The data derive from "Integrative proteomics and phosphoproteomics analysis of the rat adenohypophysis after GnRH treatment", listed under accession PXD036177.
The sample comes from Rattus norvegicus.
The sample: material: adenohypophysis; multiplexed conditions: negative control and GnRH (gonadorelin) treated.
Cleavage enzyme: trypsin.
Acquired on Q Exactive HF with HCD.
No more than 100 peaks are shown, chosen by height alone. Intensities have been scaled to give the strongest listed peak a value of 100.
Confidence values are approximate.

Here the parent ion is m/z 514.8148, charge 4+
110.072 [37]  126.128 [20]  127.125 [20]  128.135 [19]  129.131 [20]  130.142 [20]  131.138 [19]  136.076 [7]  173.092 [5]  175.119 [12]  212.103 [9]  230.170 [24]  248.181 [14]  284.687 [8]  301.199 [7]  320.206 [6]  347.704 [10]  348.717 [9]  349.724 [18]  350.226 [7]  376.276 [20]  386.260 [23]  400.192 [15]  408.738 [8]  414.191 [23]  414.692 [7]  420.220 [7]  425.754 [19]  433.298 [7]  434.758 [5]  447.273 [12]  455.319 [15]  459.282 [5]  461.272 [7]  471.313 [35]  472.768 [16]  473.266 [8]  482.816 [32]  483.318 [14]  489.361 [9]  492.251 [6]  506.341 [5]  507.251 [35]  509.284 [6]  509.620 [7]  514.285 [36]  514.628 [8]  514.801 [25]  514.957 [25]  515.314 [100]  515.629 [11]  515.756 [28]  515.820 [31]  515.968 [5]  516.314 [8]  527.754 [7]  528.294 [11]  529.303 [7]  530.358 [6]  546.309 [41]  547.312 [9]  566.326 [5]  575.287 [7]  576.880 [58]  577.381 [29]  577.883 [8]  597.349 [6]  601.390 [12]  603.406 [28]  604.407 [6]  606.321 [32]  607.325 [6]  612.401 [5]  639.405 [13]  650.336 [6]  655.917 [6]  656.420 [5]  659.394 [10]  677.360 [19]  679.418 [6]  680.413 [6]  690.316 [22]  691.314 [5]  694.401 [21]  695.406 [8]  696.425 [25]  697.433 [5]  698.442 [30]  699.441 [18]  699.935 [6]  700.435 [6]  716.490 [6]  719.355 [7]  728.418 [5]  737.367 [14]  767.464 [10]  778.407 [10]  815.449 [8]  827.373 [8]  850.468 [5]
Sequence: [+229.1629]-AASSISSAPK[+229.1629]PPAGK[+229.1629]
How sure: confident
Modified residues: a TMT 6/10/11-plex tag on the N-terminus, a TMT 6/10/11-plex tag on K10 and a TMT 6/10/11-plex tag on K15
Chemical formula: C83[13C]12H161N20[15N]3O26
Calculated monoisotopic mass: 2055.2297 Da
Matched intensity: 31%
Backbone bonds with an ion: 10 of 14
Protein: Microtubule-associated protein (Map4, A0A8I6ART8)
Residues: 2027-2041
Taxon: Rattus norvegicus
Fragment matches: tag reporter = 126.13 | tag reporter = 127.13 | tag reporter = 128.14 | tag reporter = 129.13 | tag reporter = 130.14 | tag reporter = 131.14 | intact tag = 230.17 | y4^2+ = 301.20 | y5^2+ = 349.72 | y5^2+ iso1 = 350.23 | y1 = 376.28 | y2 = 433.30 | b3 = 459.28 | b4-18 = 528.29 | b4 = 546.31 | b4 iso1 = 547.31 | y7^2+ = 576.88 | y7^2+ iso1 = 577.38 | y7^2+ iso2 = 577.88 | y4 = 601.39 | y8^2+ = 612.40 | y9^2+ = 655.92 | y9^2+ iso1 = 656.42 | b5 = 659.39 | y5 = 698.44 | y5 iso1 = 699.44 | b6-18 = 728.42 | b7-18 = 815.45